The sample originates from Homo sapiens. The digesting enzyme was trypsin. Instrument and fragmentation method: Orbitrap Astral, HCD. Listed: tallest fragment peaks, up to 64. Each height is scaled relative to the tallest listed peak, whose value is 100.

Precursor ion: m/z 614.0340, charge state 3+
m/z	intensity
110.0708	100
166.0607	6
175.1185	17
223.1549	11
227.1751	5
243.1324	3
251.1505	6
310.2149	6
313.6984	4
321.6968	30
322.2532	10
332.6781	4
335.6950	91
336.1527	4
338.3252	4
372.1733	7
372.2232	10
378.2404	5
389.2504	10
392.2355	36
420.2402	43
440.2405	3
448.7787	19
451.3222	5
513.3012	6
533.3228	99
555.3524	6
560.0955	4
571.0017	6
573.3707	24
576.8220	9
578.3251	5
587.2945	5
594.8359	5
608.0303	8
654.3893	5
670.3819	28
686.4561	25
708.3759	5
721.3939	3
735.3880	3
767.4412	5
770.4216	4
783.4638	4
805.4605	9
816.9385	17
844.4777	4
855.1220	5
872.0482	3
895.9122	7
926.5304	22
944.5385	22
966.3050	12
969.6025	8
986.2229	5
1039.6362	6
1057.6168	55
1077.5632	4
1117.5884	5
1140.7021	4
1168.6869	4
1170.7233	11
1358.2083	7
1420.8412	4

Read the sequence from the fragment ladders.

With m/z 614.0340 and charge 3+, the precursor has a neutral mass of 1839.080 Da.

y series, reading in from the C-terminus, initial value water plus a proton (19.018):
y1 175.1185: +156.1007 = R
y3 389.2504: +214.1319 = a gap that could be L/I + T
y5 573.3707: +184.1203 = a gap that could be A + L/I
y6 686.4561: +113.0854 = L/I
y8 944.5385: +258.0824 = maybe E + E
y9 1057.6168: +113.0783 = L/I
y 1420.8412: +363.2244 = a gap that this step does not resolve
MH+ - last y ion: 419.25 = D with the terminal +304.21

b-ion series, N-terminus onward, starting at 1.007 (a proton):
b1 420.2402: +419.2329 = D with the terminal +304.21
b2 533.3228: +113.0826 = L/I
b3 670.3819: +137.0591 = H
b4 783.4638: +113.0819 = L/I

Partial sequence: [TMTpro]-DLHLL[gap 258.0824]L[gap 184.1203][gap 214.1319]R. Leu and Ile weigh the same, so both are written L.

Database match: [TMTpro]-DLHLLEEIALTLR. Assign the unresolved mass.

258.0824 Da is EE, whose residues add up to 258.085.
184.1203 Da is AL, whose residues add up to 184.121.
214.1319 Da is TL, whose residues add up to 214.132.
Whole peptide: calculated 1839.079 Da, measured 1839.080.

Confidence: high
Interpreted peaks: 110.07 imm. H; 175.12 y1; 223.15 internal LH-28; 227.18 internal LL; 243.13 internal LE; 251.15 internal LH; 335.70 b3^2; 372.17 internal LEE; 372.22 y3-17; 389.25 y3; 392.24 b4^2; 420.24 b1; 448.78 b5^2; 513.30 b6^2; 533.32 b2; 555.35 y5-18; 573.37 y5; 608.03 prec-18^3; 654.39 y11^2; 670.38 b3; 686.46 y6; 783.46 b4; 926.53 y8-18; 944.54 y8; 1057.62 y9; 1170.72 y10; 1420.84 y12